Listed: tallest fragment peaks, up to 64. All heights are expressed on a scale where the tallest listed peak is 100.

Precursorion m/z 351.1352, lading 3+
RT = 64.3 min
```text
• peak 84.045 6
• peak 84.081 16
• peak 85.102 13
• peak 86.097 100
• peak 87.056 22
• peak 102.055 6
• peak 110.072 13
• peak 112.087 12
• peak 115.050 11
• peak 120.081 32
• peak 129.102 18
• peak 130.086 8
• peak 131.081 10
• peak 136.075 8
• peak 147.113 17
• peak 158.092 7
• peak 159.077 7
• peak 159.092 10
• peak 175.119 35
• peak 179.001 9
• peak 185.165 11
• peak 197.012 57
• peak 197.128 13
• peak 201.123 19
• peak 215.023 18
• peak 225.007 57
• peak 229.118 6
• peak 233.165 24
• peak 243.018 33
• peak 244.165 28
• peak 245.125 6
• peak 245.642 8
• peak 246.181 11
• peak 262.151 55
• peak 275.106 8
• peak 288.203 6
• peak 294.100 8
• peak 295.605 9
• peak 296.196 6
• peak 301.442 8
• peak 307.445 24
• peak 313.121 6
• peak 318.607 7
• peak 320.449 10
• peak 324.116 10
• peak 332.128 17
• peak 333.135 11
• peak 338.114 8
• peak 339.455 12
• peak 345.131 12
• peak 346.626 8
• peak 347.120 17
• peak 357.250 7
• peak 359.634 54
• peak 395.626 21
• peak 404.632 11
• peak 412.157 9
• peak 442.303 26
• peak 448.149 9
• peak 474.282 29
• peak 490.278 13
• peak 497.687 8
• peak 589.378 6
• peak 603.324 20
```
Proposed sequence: GGNFGFGDSR with a calcium ion in place of two protons (+37.947 Da); the site is not settled
Reliability: likely, 70%
Other contenders: anything else (long shot, 30%)
Measured neutral mass: 1050.384 Da
Assignments: 87.056 a2, 112.087 Imm-R-NH3, 115.050 b2, 120.081 Imm-F, 158.092 y1-NH3, 175.119 y1, 245.125 y2-NH3, 262.151 y2, 275.106 y7 3+, 313.121 y8 3+, 332.128 y9 3+, 345.131 p-H2O 3+, 412.157 y7 2+, 497.687 y9 2+

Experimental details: Organisms in this study: Homo sapiens and Mus musculus. The digesting enzyme was trypsin. Instrument used: Q Exactive.